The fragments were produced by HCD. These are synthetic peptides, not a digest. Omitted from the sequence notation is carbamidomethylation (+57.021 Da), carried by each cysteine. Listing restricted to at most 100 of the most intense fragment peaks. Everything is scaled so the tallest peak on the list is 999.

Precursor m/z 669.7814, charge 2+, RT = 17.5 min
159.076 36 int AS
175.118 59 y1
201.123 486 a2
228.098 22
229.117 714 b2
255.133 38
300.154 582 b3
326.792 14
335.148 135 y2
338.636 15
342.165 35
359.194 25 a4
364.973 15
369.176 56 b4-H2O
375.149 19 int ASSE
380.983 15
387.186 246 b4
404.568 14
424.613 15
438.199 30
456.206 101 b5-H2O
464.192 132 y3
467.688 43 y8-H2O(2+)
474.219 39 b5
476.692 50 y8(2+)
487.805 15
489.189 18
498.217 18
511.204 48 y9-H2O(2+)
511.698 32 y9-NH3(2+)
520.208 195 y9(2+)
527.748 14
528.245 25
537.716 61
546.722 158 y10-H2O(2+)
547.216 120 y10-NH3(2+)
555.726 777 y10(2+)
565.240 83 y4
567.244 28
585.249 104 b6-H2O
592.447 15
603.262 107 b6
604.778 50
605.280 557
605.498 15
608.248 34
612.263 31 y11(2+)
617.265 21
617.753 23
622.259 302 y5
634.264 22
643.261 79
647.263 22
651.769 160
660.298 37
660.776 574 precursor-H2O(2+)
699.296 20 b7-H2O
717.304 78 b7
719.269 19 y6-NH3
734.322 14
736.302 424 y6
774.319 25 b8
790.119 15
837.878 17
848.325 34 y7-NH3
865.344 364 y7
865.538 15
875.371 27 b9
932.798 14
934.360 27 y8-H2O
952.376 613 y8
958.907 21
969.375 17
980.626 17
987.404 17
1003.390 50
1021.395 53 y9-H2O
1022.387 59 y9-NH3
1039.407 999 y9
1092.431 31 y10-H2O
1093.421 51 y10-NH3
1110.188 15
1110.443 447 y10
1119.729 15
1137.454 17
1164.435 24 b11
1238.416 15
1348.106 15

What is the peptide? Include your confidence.
DLASSENGTECR
Match probability: 99%